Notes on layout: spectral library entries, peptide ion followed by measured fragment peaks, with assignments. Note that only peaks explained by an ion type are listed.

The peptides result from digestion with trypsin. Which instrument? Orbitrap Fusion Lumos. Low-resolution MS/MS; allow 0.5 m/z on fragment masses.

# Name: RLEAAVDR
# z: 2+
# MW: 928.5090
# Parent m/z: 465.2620
n;质荷比;相对强度;归属
1;755.40;100;b7
2;773.51;34;y7
3;175.20;33;y1
4;640.37;21;b6
5;660.36;19;y6
6;541.34;18;b5
7;531.32;16;y5
8;738.38;14;b7-NH3
9;242.15;9;a2
10;273.23;8;y2-NH3
11;399.34;8;b3
12;470.38;6;b4
13;623.43;6;b6-NH3
14;158.15;5;y1-NH3
15;382.19;4;b3-NH3
16;460.26;3;y4
17;524.22;3;b5-NH3
18;624.34;3;b6-NH3 M+1
19;157.15;3;y1-H2O
Reliability: 99%

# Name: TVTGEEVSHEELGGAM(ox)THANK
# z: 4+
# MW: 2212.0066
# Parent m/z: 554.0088
n;质荷比;相对强度;归属
1;672.10;100;y19^3
2;173.23;61;a2
3;902.48;54;y9
4;863.65;51;y16^2
5;956.76;51;y18^2
6;749.61;39;y14^2
7;928.14;38;y17^2
8;549.92;34;precursor-H2O^4
9;798.75;32;y15^2
10;638.18;30;y18^3
11;717.40;21;y6
12;201.22;21;b2
13;845.49;21;y8
14;854.66;21;y16-H2O^2
15;451.76;16;y9^2
16;919.20;15;y17-H2O^2
17;619.35;14;y17^3
18;1015.55;13;y10
19;947.63;12;y18-H2O^2
20;656.66;11;b12^2
21;788.52;11;y7
22;705.73;10;y13^2
23;570.21;10;y5 or y16-H2O^3
24;508.19;10;y10^2
25;1144.56;9;y11
26;535.52;9;b10^2
27;526.44;8;b10-H2O^2
28;1273.59;8;y12
29;423.38;8;y8^2
Reliability: 98%

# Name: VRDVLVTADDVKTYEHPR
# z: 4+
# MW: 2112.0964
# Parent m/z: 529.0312
n;质荷比;相对强度;归属
1;716.65;100;y12^2
2;583.44;80;b5
3;666.13;52;y11^2
4;630.58;46;y10^2
5;682.51;36;b6
6;802.44;28;y6
7;765.76;26;y13^2
8;470.38;24;b4
9;930.50;18;y7
10;524.84;18;precursor-H2O^4
11;515.48;15;y8^2
12;478.21;11;y12^3
13;701.41;10;y5
14;572.76;9;y9^2
15;465.97;9;y7^2 or b13-H2O^3
16;783.50;8;b7
17;444.48;8;y11^3
18;654.48;8;a6
19;409.34;7;y3
20;555.42;7;a5
21;272.26;6;y2
22;538.34;5;y4
23;656.61;5;b12^2
24;520.37;5;y4-H2O
25;1259.73;4;y10
26;371.30;4;b3
27;1029.57;4;y8
28;785.52;3;y6-NH3
29;684.45;3;y5-NH3
30;1084.59;3;b10
Reliability: 99%